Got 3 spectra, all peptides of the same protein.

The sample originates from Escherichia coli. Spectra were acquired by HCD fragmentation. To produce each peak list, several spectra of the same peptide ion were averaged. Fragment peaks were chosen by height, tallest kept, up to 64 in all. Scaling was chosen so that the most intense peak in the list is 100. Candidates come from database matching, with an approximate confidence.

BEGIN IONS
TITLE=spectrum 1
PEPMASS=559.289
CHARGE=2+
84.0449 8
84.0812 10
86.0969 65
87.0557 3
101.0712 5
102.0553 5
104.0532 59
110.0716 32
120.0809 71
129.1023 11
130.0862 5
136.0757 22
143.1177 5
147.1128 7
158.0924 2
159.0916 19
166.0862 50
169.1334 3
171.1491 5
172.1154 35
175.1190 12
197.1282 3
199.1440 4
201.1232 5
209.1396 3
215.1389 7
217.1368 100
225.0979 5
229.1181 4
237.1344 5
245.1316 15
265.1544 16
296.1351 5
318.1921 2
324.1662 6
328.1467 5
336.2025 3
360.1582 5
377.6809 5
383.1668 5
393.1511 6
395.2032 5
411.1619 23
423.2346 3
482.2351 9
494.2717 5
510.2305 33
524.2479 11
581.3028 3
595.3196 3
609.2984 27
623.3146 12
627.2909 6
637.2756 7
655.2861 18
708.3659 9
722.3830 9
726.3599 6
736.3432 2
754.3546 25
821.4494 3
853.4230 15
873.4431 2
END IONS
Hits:
* MLDASHVVVF (confidence 0.99)
Ion assignments:
ion	m/z
immonium L/I	86.10
immonium M	104.05
immonium H	110.07
immonium F	120.08
y1+	166.09
int. VV-CO	171.15
int. VV	199.14
int. LD-CO	201.12
int. HV-CO	209.14
a2+	217.14
int. SH	225.10
int. LD	229.12
int. HV	237.13
b2+	245.13
y2+	265.15
int. ASH	296.14
int. SHV	324.17
b6++	328.15
int. HVV	336.20
b3+	360.16
b7++	377.68
int. ASHV	395.20
int. DASH	411.16
int. SHVV	423.23
a6+	627.29
b6-H2O+	637.28
b6+	655.29
a7+	726.36
b7-H2O+	736.34
b7+	754.35
b8+	853.42
y8+	873.44

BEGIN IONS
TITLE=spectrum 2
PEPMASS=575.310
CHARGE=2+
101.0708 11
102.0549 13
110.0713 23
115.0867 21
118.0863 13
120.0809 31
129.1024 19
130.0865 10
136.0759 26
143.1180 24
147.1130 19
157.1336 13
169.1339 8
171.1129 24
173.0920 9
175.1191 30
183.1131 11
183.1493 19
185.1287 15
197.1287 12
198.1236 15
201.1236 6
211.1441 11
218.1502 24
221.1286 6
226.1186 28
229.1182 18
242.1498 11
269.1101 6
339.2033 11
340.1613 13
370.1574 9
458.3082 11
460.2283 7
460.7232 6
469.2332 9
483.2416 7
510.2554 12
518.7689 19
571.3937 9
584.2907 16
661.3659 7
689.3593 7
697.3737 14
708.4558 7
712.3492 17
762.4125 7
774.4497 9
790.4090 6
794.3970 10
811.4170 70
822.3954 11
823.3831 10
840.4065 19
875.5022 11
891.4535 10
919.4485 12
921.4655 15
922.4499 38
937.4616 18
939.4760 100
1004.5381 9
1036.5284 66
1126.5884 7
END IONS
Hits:
* LPQNITLTEV plus a sodium ion in place of a proton (+21.982 Da), site not determined (confidence 0.99)
Ion assignments:
ion	m/z
immonium Q	101.07
y1+	118.09
a2+	183.15
b2+	211.14
y2+	269.11
b3+	339.20
int. PQN	340.16
y3+	370.16
y4+	483.24
y5+	584.29
y6+	697.37
y7-NH3+	794.40
y7+	811.42
y8-H2O+	921.47
y8-NH3+	922.45
y8+	939.48
y9+	1036.53

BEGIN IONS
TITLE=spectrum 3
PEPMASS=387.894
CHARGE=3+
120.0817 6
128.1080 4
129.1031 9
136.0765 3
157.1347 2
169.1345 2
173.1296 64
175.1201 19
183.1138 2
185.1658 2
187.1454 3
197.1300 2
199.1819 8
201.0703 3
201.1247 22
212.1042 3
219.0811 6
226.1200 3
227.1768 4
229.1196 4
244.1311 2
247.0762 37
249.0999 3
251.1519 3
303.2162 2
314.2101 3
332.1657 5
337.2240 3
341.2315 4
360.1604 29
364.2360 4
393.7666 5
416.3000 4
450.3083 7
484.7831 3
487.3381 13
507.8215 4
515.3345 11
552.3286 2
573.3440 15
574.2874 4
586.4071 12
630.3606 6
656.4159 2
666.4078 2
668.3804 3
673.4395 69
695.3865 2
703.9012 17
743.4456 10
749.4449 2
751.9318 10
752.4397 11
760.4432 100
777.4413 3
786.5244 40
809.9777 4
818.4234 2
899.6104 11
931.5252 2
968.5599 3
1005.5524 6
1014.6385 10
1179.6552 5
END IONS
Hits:
* M[Oxidation]DIISVALKR (confidence 0.99)
Ion assignments:
ion	m/z
y1+	175.12
y2+	303.22
int. IIS	314.21
y6++	337.22
y7++	393.77
y3+	416.30
y8++	450.31
y4+	487.34
y9++	507.82
y5+	586.41
y6-NH3+	656.42
y6+	673.44
y7+	786.52
y8+	899.61
y9+	1014.64

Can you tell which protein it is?
Oxygen-insensitive NAD(P)H nitroreductase (nfsB, P38489).

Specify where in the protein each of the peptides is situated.
MDIISVALKR (1-10), MLDASHVVVF (75-84), LPQNITLTEV (208-217).

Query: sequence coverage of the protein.
30 of 217 residues covered (14%).